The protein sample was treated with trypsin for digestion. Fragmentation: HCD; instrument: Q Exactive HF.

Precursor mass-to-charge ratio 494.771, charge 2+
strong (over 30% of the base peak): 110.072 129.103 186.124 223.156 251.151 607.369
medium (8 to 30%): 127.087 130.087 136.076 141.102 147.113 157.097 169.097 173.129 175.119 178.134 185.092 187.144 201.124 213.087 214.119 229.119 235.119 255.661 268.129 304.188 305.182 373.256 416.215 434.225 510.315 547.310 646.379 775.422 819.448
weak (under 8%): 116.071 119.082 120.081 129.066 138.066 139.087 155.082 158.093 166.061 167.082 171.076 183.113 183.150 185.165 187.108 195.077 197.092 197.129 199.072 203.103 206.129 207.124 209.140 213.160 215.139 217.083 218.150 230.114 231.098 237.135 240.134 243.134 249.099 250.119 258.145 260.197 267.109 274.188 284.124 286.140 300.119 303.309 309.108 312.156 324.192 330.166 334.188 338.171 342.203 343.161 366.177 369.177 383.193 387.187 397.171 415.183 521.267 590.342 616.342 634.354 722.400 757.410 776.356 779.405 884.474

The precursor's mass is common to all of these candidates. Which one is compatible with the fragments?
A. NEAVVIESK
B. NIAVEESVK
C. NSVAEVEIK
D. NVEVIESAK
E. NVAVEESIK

Which one? D, NVEVIESAK.

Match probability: 0.99
Identified fragments: y1-H2O 129.103, y1-NH3 130.087, y1 147.113, a2 186.124, b2-NH3 197.092, y2-NH3 201.124, b2 214.119, y2 218.150, y3 305.182, int IES-H2O 312.156, int EVI-H2O 324.192, int IES 330.166, int EVI 342.203, b3 343.161, y4-H2O 416.215, y4 434.225, y5 547.310, y6 646.379, y7-H2O 757.410, y7 775.422